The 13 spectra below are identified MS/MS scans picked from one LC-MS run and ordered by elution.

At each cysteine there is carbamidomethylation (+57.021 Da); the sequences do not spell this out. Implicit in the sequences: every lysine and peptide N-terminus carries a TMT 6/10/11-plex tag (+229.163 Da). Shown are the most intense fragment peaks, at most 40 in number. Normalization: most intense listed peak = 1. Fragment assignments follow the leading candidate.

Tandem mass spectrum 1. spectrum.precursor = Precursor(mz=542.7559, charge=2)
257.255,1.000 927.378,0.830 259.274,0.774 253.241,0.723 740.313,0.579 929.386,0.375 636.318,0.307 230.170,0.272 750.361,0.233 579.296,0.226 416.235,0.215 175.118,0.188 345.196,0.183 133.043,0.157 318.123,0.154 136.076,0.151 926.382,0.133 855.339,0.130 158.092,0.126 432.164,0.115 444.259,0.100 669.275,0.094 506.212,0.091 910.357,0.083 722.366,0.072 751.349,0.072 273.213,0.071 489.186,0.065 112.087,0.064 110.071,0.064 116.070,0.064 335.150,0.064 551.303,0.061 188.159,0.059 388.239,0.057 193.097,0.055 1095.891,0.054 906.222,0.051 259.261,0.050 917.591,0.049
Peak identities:
y1 +R: 175.118
y2 +C: 335.150
y4 +GN: 506.212
y5 +Y: 669.275
y6 +A: 740.313
b1 +D: 345.196
b2 +A: 416.235
b3 +Y: 579.296
b4 +G: 636.318
b5 +N: 750.361
y1-17: 158.092
y2-17: 318.123
y3-17: 432.164
y4-17: 489.186
a2: 388.239
a3: 551.303
a5: 722.366
imm(R-17): 112.087
imm(C(cam)): 133.043
imm(Y): 136.076
intact tag: 230.170
Proposed peptides:
* DAYGNCR [0.99]
Precursor mass error: +0.2 ppm
Explained intensity: 42%
Order not shown by the fragments: none

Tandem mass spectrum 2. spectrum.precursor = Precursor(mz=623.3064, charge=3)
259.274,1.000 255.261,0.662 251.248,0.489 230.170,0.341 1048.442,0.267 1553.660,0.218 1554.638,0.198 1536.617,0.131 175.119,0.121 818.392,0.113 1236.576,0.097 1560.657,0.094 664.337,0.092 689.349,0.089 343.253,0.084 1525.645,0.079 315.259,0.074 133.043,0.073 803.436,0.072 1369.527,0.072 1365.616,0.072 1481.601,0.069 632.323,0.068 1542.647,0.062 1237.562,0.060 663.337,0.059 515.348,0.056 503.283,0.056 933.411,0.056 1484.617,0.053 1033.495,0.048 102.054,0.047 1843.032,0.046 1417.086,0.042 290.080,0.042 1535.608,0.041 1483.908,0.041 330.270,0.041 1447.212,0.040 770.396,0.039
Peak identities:
y1 +R: 175.119
y8: 1236.576
y9 +E: 1365.616
y10 +C: 1525.645
b1 +L: 343.253
b2 +C: 503.283
b3 +E: 632.323
b4 +G: 689.349
b5 +E: 818.392
b6 +D: 933.411
b7 +D: 1048.442
y2-17: 515.348
y4-17: 803.436
y6-17: 1033.495
a1: 315.259
imm(E): 102.054
imm(C(cam)): 133.043
intact tag: 230.170
Proposed peptides:
* LCEGEDDQCKR [0.99]
Precursor mass error: +0.2 ppm
Explained intensity: 34%
Order not shown by the fragments: Q8-K10

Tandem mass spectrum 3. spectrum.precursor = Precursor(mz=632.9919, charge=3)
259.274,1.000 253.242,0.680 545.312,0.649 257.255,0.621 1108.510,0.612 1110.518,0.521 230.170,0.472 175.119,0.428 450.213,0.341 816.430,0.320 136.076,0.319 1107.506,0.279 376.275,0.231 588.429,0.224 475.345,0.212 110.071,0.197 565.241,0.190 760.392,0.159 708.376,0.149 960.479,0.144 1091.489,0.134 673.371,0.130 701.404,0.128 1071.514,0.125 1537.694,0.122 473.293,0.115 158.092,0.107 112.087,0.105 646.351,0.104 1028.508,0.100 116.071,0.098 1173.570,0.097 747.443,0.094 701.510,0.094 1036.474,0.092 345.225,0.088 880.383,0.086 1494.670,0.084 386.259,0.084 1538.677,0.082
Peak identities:
y1 +R: 175.119
y5: 646.351
y6 +N: 760.392
b3 +LSD: 545.312
b4 +Y: 708.376
y1-17: 158.092
y9-17: 1071.514
y13-17: 1537.694
imm(R-17): 112.087
imm(Y): 136.076
intact tag: 230.170
Proposed peptides:
* LSDYTGDRNTLQER [0.90]
Precursor mass error: -0.1 ppm
Explained intensity: 28%
Order not shown by the fragments: L1-D3, T5-R8, T10-E13
Apparently also in the isolation window: GVSIDDSGMR/2 at m/z 633.32, with b2 386.259, y4 450.213, b3 473.293, y5 565.241, b5 701.404, b6 816.430, y8 880.383, b8 960.479

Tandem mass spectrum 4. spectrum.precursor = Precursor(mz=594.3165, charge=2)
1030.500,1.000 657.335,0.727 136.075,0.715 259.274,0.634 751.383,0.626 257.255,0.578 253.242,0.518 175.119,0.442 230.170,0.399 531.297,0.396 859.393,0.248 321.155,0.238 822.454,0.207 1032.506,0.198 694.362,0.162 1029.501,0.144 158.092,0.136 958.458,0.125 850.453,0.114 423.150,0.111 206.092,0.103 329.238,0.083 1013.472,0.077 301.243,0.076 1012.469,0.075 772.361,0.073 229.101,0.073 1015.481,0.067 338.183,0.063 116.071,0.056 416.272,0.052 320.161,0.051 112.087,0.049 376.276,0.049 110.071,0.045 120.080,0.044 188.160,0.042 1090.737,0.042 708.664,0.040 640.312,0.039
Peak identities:
y1 +R: 175.119
y2 +Y: 338.183
y5 +YGV: 657.335
y6 +D: 772.361
y7 +S: 859.393
b1 +V: 329.238
b2 +S: 416.272
b3 +D: 531.297
b4 +Y: 694.362
b5 +G: 751.383
b6 +V: 850.453
y1-17: 158.092
y2-17: 321.155
y5-17: 640.312
a1: 301.243
a6: 822.454
YGV internal: 320.161
SDYG internal: 423.150
imm(R-17): 112.087
imm(Y): 136.075
intact tag: 230.170
Proposed peptides:
* VSDYGVYR [0.99]
Precursor mass error: -0.1 ppm
Explained intensity: 56%
Order not shown by the fragments: none

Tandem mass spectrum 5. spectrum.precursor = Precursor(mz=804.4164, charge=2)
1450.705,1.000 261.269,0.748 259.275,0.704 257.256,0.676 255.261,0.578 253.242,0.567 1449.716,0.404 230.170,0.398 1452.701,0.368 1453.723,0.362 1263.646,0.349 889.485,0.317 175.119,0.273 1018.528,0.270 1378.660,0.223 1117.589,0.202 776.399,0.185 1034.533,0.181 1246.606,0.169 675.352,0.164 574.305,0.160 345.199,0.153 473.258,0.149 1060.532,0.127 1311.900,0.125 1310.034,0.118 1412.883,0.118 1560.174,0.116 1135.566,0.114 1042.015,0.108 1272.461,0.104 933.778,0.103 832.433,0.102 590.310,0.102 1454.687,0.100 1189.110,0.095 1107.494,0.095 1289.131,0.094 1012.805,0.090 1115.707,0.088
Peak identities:
y1 +R: 175.119
y5: 590.310
y7 +LE: 832.433
y9 +TT: 1034.533
y10 +T: 1135.566
y11 +Q: 1263.646
b1 +D: 345.199
b2 +Q: 473.258
b3 +T: 574.305
b4 +T: 675.352
b5 +T: 776.399
b6 +L: 889.485
b7 +E: 1018.528
b8 +V: 1117.589
y11-17: 1246.606
intact tag: 230.170
Proposed peptides:
* DQTTTLEVNMAR [0.99]
Precursor mass error: -0.3 ppm
Explained intensity: 32%
Order not shown by the fragments: N9-A11

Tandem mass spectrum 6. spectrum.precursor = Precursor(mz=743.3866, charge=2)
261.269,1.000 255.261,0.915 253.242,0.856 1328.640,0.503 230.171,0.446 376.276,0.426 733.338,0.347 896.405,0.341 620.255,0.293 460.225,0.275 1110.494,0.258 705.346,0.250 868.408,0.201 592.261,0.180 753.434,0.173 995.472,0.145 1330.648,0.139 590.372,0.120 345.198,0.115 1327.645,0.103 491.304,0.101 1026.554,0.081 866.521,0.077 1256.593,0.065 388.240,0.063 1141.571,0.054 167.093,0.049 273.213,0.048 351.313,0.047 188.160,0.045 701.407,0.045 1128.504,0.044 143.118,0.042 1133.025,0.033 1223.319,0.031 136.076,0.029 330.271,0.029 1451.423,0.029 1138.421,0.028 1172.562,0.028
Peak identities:
y1 +K: 376.276
y2 +D: 491.304
y3 +V: 590.372
y4 +Y: 753.434
y5 +L: 866.521
y6 +C: 1026.554
y7 +D: 1141.571
b1 +D: 345.198
b2 +D: 460.225
b3 +C: 620.255
b4 +L: 733.338
b5 +Y: 896.405
b6 +V: 995.472
b7 +D: 1110.494
a3: 592.261
a4: 705.346
a5: 868.408
imm(Y): 136.076
intact tag: 230.171
Proposed peptides:
* DDCLYVDK [0.99]
Precursor mass error: -0.0 ppm
Explained intensity: 49%
Order not shown by the fragments: none

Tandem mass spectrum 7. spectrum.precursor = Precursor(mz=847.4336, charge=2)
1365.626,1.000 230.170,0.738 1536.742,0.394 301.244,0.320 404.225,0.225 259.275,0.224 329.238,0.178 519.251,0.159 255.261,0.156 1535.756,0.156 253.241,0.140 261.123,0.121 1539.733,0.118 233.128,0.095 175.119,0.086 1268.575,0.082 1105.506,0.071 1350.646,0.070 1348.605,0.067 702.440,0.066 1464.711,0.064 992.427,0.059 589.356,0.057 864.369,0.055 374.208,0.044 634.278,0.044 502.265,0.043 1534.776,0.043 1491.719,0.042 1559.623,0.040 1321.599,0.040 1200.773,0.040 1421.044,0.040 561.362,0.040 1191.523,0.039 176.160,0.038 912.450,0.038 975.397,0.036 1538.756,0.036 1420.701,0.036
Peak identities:
y1 +R: 175.119
y4 +TGA: 404.225
y5 +D: 519.251
y6 +D: 634.278
y8 +TE: 864.369
y9 +Q: 992.427
y10 +I: 1105.506
y11 +Y: 1268.575
y12 +P: 1365.626
b1 +V: 329.238
b3 +PY: 589.356
b4 +I: 702.440
y9-17: 975.397
y12-17: 1348.605
a1: 301.244
a3: 561.362
PY-28 internal: 233.128
PY internal: 261.123
PYI internal: 374.208
PYIQ internal: 502.265
intact tag: 230.170
Proposed peptides:
* VPYIQTEDDTGAR [0.99]
Precursor mass error: +0.3 ppm
Explained intensity: 67%
Order not shown by the fragments: T6-E7, T10-A12

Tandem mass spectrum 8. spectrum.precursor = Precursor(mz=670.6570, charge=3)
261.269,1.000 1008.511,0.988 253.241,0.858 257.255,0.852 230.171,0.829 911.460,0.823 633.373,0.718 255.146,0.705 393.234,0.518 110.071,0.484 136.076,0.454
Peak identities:
y5: 633.373
y7 +YD: 911.460
y8 +P: 1008.511
b1 +Y: 393.234
y2-17: 255.146
imm(H): 110.071
imm(Y): 136.076
intact tag: 230.171
Proposed peptides:
* YHNDENPYDYVVPR [0.90]
Precursor mass error: +0.5 ppm
Explained intensity: 67%
Order not shown by the fragments: H2-N6, Y8-D9, Y10-R14

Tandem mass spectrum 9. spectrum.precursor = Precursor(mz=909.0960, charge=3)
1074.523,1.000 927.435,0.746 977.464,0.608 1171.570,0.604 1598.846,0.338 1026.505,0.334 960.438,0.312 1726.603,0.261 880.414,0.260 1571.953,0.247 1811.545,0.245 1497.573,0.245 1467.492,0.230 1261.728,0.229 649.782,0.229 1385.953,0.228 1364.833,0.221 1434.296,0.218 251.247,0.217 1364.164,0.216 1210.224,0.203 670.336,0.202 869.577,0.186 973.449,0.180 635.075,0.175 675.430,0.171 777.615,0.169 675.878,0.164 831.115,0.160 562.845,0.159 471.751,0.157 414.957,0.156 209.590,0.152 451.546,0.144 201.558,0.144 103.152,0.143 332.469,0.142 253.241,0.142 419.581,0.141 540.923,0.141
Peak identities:
y8: 880.414
y9 +P: 977.464
y10 +P: 1074.523
y11 +P: 1171.570
b4: 670.336
b6 +QE: 927.435
b7 +V: 1026.505
y9-17: 960.438
Proposed peptides:
* GYGYQEVHDEFPPPPEASTGYR [0.90]
Precursor mass error: +0.1 ppm
Explained intensity: 40%
Order not shown by the fragments: G1-Y4, Q5-E6, H8-F11, P15-R22

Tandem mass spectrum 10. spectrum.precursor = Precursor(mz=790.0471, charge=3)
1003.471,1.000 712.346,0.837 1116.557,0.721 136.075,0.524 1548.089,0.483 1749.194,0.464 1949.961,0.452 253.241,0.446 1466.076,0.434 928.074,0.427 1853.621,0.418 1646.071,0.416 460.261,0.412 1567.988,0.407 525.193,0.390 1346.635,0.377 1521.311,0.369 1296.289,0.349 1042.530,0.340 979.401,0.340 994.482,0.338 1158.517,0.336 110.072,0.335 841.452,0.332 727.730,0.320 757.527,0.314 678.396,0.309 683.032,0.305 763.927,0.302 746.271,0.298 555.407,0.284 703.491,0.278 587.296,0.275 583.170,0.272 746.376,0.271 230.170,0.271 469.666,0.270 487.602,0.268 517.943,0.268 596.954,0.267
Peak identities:
y6: 746.376
y8 +QE: 1003.471
y9 +I: 1116.557
y11 +ET: 1346.635
b2 +TE: 460.261
b4 +HD: 712.346
imm(H): 110.072
imm(Y): 136.075
intact tag: 230.170
Proposed peptides:
* TEHDFYETIQESQNIER [0.90]
Precursor mass error: +0.5 ppm
Explained intensity: 31%
Order not shown by the fragments: T1-E2, H3-D4, F5-Y6, E7-T8, Q10-E11, S12-R17

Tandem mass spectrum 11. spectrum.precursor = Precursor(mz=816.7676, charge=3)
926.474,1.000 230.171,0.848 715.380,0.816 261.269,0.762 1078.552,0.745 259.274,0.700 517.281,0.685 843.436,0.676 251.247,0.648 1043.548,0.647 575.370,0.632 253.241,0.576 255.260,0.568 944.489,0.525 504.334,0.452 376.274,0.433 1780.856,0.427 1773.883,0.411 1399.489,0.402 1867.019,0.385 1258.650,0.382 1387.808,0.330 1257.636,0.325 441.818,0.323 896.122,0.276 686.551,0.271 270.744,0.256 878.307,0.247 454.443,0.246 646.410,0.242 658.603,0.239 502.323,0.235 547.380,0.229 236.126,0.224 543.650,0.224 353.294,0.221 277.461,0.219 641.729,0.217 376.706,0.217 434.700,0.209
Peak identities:
y1 +K: 376.274
y2 +Q: 504.334
y3 +A: 575.370
y4 +A: 646.410
y8: 1078.552
b3 +SAE: 517.281
b5 +PT: 715.380
b6 +Q: 843.436
b7 +T: 944.489
b8 +V: 1043.548
b10 +VD: 1257.636
b7-18: 926.474
intact tag: 230.171
Proposed peptides:
* SAEPTQTVVDLSSEEAAQK [0.99]
Precursor mass error: +0.5 ppm
Explained intensity: 46%
Order not shown by the fragments: S1-E3, P4-T5, V9-D10, S12-E15

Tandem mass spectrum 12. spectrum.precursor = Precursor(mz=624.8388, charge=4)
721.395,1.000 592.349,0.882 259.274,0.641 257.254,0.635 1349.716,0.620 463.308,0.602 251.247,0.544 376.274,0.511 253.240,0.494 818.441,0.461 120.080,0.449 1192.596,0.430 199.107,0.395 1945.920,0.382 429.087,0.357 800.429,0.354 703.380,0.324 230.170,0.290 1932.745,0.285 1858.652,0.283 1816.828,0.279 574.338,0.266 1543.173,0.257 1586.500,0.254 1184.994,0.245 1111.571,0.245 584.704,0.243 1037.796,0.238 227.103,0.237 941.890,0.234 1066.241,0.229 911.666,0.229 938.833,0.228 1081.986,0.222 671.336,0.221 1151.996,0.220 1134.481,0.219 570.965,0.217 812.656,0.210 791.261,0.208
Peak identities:
y1 +K: 376.274
y2 +S: 463.308
y3 +E: 592.349
y4 +E: 721.395
y5 +P: 818.441
b7: 1349.716
y3-18: 574.338
y4-18: 703.380
y5-18: 800.429
imm(F): 120.080
intact tag: 230.170
Proposed peptides:
* KLEEEFDELSPEESK [0.90]
Precursor mass error: +0.4 ppm
Explained intensity: 39%
Order not shown by the fragments: K1-D7, E8-S10

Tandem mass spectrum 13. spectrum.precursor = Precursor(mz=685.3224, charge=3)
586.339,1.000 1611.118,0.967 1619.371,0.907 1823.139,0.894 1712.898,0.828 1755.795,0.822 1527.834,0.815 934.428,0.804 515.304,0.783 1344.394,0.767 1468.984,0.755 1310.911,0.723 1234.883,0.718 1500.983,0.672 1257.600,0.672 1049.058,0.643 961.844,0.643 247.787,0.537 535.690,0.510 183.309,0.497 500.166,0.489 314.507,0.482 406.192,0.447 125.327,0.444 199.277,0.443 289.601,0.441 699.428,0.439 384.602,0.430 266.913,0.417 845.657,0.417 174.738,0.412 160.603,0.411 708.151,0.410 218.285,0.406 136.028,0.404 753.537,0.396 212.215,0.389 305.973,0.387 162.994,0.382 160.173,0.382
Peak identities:
y8: 934.428
b3 +VGE: 515.304
b4 +A: 586.339
b5 +I: 699.428
Proposed peptides:
* VGEAICTCGPDDDIFR [0.90]
Precursor mass error: +0.3 ppm
Explained intensity: 13%
Order not shown by the fragments: V1-E3, C6-C8, G9-R16

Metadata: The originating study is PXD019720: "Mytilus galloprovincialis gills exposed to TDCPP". Material from Mytilus galloprovincialis was analysed. Sample details: run type: fraction series; material: gills; mixed conditions: control, solvent control (acetone) and TDCPP 10 µg/L at 7 and 28 days; extract: high pH reversed-phase peptide fraction; fraction: fraction 2. Protease: trypsin. Spectrometer: LTQ Orbitrap Elite.